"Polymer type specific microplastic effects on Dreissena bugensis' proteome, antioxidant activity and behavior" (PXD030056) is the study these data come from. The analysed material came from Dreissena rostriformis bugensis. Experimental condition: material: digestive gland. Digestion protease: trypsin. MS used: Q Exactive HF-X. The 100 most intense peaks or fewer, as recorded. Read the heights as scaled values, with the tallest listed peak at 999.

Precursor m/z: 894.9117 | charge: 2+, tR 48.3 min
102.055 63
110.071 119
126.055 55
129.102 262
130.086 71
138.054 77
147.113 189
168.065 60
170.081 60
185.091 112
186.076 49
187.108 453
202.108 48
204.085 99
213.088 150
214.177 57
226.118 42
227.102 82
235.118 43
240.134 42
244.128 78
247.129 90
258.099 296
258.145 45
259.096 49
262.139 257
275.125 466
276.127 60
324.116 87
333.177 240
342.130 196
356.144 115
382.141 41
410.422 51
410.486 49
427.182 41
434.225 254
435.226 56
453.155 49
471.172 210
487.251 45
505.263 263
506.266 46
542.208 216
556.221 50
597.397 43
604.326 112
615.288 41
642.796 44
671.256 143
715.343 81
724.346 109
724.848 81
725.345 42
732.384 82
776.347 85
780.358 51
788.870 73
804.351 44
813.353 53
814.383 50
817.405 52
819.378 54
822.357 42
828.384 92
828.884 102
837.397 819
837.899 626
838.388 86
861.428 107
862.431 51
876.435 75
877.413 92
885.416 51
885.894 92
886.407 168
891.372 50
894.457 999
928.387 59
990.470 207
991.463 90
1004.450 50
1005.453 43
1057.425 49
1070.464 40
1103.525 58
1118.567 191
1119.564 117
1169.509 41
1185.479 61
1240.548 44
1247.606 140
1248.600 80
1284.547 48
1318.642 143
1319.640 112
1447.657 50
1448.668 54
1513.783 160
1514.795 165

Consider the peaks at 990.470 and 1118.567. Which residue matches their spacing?
Spacing 128.097 -> lysine (K), residue mass 128.095.

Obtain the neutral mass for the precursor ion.
1787.809 Da, which is the difference m/z − 1.00728 multiplied by 2.

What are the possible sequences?
DPEEAEKEEQVATADK
How sure: high, 99%

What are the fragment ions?
102.055 Imm-E; 129.102 y1-H2O; 130.086 y1-NH3; 147.113 y1; 185.091 a2; 213.088 b2; 227.102 internal PE; 240.134 internal EK-H2O; 244.128 y2-H2O; 258.145 internal EK; 262.139 y2; 324.116 b3-H2O; 333.177 y3; 342.130 b3; 356.144 internal PEE; 427.182 internal PEEA; 434.225 y4; 435.226 y4 isotope; 453.155 b4-H2O; 471.172 b4; 487.251 y5-H2O; 505.263 y5; 506.266 y5 isotope; 542.208 b5; 556.221 internal PEEAE; 604.326 y6; 671.256 b6; 715.343 y13-H2O++; 724.346 y13++; 724.848 y13++ isotope; 725.345 y13++ 2nd isotope; 732.384 y7; 780.358 y14-NH3++; 788.870 y14++; 813.353 b15-NH3++; 828.384 y15-H2O++; 828.884 y15-NH3++; 837.397 y15++; 837.899 y15++ isotope; 861.428 y8; 862.431 y8 isotope; 885.894 precursor-H2O++; 886.407 precursor-NH3++; 928.387 b8; 990.470 y9; 1057.425 b9; 1118.567 y10; 1119.564 y10 isotope; 1185.479 b10; 1247.606 y11; 1248.600 y11 isotope; 1284.547 b11; 1318.642 y12; 1319.640 y12 isotope